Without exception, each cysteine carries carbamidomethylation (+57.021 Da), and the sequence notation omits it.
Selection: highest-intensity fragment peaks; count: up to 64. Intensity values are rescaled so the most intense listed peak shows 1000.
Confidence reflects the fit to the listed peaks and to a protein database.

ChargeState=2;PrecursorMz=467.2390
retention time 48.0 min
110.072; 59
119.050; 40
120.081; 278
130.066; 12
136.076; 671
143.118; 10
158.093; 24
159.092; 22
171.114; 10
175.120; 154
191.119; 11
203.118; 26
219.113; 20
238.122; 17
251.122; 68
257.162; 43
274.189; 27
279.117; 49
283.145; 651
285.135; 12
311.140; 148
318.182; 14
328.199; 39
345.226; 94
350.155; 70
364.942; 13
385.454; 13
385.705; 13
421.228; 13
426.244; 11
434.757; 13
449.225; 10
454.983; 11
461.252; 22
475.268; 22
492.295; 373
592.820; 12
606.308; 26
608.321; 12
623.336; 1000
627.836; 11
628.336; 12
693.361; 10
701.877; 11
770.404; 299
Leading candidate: YFMFAVR
Posterior probability: 99%
Mods: none | Molecular formula: C46H64N10O9S | Precursor error: +6.0 ppm | Share of listed intensity explained: 92% | Bond coverage: 6 of 6 | Source protein: Opioid growth factor receptor (OGFR, Q9NZT2) | Taxon: Homo sapiens
Assignments: imm F = 120.081 | imm Y = 136.076 | int(AV-28) = 143.118 | y(1)-17 = 158.093 | int(AV) = 171.114 | y(1) = 175.120 | int(FA-28) = 191.119 | int(FA) = 219.113 | int(FM-28) = 251.122 | y(2)-17 = 257.162 | y(2) = 274.189 | int(FM) = 279.117 | a(2) = 283.145 | b(2) = 311.140 | int(FAV) = 318.182 | y(3)-17 = 328.199 | y(3) = 345.226 | int(MFA) = 350.155 | y(6)^2 = 385.705 | int(MFAV) = 449.225 | y(4)-17 = 475.268 | y(4) = 492.295 | y(5)-17 = 606.308 | y(5) = 623.336 | y(6) = 770.404

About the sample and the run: This sample is of Homo sapiens origin. Fragmentation method: HCD.